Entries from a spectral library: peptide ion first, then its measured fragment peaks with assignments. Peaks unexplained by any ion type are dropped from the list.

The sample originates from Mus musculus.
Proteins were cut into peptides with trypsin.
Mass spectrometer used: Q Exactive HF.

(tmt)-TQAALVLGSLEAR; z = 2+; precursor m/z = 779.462
158.092	0.12 (y1-NH3+);
175.119	0.34 (y1+);
229.130	0.07 (y2-NH3+);
230.170	1.00 (whole tag);
246.156	0.30 (y2+);
303.223	0.10 (a1+);
331.218	0.12 (b1+);
459.276	0.17 (b2+);
530.314	0.16 (b3+);
601.351	0.23 (b4+);
632.335	0.06 (y6+);
714.435	0.21 (b5+);
745.420	0.05 (y7+);
813.503	0.14 (b6+)
Certainty: 99%

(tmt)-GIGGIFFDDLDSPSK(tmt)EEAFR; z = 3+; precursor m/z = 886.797
120.081	0.74 (imm(F));
158.093	0.04 (y1-NH3+);
175.119	0.42 (y1+);
185.092	0.05 (int(SP));
230.170	1.00 (whole tag);
259.197	0.05 (a1+);
287.192	0.45 (b1+);
372.281	0.16 (a2+);
378.129	0.12 (int(FDD));
393.224	0.21 (y3+);
400.275	0.16 (b2+);
457.297	0.11 (b3+);
514.319	0.61 (b4+);
522.267	0.18 (y4+);
596.830	0.13 (y8++);
599.409	0.39 (a5+);
627.403	0.49 (b5+);
640.347	0.41 (y9++);
746.475	0.09 (a6+);
754.401	0.10 (y11++);
774.472	0.30 (b6+);
1036.566	0.15 (b8+);
1151.593	0.23 (b9+);
1192.653	0.10 (y8+);
1279.687	0.16 (y9+);
1379.701	0.09 (b11+);
1394.708	0.05 (y10+)
Certainty: 99%